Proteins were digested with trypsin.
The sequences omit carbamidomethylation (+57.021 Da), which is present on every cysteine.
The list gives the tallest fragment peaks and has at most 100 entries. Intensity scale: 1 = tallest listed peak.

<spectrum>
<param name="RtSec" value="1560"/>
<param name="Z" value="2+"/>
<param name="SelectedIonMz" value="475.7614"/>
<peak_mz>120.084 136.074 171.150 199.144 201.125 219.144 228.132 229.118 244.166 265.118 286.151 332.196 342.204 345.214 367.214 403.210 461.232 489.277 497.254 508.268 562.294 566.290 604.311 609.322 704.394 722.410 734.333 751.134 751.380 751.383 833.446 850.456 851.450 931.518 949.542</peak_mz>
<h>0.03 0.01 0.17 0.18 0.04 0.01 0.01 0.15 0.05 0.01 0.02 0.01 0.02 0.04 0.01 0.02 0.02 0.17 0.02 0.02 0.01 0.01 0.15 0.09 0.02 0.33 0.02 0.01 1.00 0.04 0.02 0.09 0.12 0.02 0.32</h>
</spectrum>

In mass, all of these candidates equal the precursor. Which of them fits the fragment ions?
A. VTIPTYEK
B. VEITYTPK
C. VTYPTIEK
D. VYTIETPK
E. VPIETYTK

B: VEITYTPK.

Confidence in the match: 99%
Fragment matches:
136.074	immonium Y
201.125	a2+
229.118	b2+
244.166	y2+
342.204	b3+
345.214	y3+
609.322	y5+
704.394	y6-H2O+
722.410	y6+
833.446	y7-H2O+
851.450	y7+